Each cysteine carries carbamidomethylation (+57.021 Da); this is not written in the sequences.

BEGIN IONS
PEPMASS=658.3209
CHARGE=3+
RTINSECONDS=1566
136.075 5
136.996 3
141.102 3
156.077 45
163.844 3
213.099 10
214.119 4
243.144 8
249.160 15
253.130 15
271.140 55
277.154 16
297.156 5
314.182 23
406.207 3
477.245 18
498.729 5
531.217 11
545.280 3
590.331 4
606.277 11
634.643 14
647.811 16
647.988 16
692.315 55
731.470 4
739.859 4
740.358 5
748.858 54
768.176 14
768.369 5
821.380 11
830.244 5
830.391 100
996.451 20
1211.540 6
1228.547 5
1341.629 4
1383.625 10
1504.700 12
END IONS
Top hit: AK[GG]YLATSQPRPDSSGSGH [90%]
PTMs: a diglycine remnant of ubiquitin on K2
Precursor mass error: +0.5 ppm
Share of listed intensity explained: 72%
Bonds covered: 9 of 17
Source protein: Protein tweety homolog 3 (Ttyh3, Q6P5F7)
Protein positions: 507-524
Order not shown by the fragments: A5-T6, S7-Q8, P9-D12, S13-S16
Fragment ions: 136.075 (immonium Y), 156.077 (y1), 213.099 (y2), 249.160 (int. YL-CO), 277.154 (int. YL), 297.156 (b2-NH3), 314.182 (b2), 406.207 (int. K[GG]Y), 477.245 (b3), 498.729 (y10^2), 531.217 (y6), 590.331 (b4), 606.277 (y12^2), 634.643 (y17^3), 692.315 (y14^2), 739.859 (y15-H2O^2), 740.358 (y15-H2O^2 iso1), 748.858 (y15^2), 821.380 (y16-H2O^2), 830.391 (y16^2), 996.451 (y10), 1211.540 (y12), 1383.625 (y14)

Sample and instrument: Organism: Mus musculus. Recorded for this sample: material: macrophages; treatment: vehicle (PBS); extract: K-ε-GG ubiquitin remnant peptide enrichment. Enzyme: trypsin. For these measurements the instrument was Q Exactive and fragmentation was done by HCD.